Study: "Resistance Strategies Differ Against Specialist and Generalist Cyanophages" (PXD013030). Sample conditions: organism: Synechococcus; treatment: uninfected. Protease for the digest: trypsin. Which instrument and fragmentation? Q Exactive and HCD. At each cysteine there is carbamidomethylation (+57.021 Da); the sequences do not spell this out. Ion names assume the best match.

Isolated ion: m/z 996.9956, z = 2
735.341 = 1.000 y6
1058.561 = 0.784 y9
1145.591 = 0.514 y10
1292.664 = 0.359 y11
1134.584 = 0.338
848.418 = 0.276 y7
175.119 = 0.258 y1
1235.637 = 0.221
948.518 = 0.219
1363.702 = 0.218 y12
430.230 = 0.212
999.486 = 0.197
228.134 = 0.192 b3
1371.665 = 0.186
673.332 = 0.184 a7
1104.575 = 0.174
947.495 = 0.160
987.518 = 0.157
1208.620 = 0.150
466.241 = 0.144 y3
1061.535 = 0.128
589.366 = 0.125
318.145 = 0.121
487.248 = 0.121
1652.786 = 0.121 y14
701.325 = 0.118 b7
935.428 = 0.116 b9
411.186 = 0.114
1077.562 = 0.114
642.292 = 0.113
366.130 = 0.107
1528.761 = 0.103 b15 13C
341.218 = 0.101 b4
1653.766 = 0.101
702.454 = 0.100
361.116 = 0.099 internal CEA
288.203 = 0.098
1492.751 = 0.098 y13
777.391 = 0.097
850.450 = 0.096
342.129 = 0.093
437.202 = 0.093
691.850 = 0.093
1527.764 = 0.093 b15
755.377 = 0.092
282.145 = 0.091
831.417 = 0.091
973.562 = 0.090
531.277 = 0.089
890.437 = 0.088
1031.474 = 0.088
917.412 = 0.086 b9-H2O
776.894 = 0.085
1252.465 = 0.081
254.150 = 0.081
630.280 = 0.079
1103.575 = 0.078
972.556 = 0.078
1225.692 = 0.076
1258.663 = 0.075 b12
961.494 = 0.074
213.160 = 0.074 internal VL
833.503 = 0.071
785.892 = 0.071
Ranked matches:
1. AGVLCEAFSPILPGDYQR [0.99]
Calculated monoisotopic mass: 1991.9775 Da
Error: -0.4 ppm
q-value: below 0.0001
Order not fixed by the main ion series: A1-V3, P10-I11, P13-D15, Y16-Q17